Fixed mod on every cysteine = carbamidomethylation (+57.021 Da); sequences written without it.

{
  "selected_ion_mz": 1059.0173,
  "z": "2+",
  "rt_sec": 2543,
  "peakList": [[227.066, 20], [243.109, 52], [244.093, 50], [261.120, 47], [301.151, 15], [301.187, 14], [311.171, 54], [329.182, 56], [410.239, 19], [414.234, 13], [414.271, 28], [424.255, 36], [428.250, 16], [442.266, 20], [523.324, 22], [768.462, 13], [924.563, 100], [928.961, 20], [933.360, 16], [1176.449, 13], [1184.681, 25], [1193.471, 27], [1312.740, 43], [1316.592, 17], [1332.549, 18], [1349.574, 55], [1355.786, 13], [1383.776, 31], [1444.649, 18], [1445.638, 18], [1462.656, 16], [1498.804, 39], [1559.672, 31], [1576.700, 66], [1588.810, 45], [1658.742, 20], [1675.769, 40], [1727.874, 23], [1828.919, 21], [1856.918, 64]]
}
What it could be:
- LGGTIVNIRPYQADS(fo)NEQN - 85%
Elemental formula: C89H141N27O33 | Bonds covered: 12 of 18
Fragment assignments: 261.120 = y2 +QN | 933.360 = y8 | 1193.471 = y10 +PY | 1349.574 = y11 +R | 1462.656 = y12 +I | 1576.700 = y13 +N | 1675.769 = y14 +V | 329.182 = b4 | 442.266 = b5 +I | 768.462 = b8 +VNI | 924.563 = b9 +R | 1184.681 = b11 +PY | 1312.740 = b12 +Q | 1383.776 = b13 +A | 1498.804 = b14 +D | 1727.874 = b16 +S(fo)N | 1856.918 = b17 +E | 928.961 = b17++ | 243.109 = y2-H2O | 244.093 = y2-NH3 | 1176.449 = y10-NH3 | 1332.549 = y11-NH3 | 1444.649 = y12-H2O | 1445.638 = y12-NH3 | 1559.672 = y13-NH3 | 1658.742 = y14-NH3 | 311.171 = b4-H2O | 424.255 = b5-H2O | 523.324 = b6-H2O | 301.187 = a4 | 414.271 = a5 | 1355.786 = a13 | 1828.919 = a17 | 428.250 = int(TIVN)

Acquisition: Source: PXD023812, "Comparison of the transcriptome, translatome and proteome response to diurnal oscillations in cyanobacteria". Sample species: Synechocystis sp. PCC 6803 substr. GT-I. Recorded for this sample: strain: PCC 6803 substrain GT-I; material: cells; medium: BG-11; setting: turbidostat photobioreactor, artificial day-night light regime, 7% CO2. Digestion of the proteins employed trypsin. Spectra were recorded on Q Exactive HF using HCD fragmentation.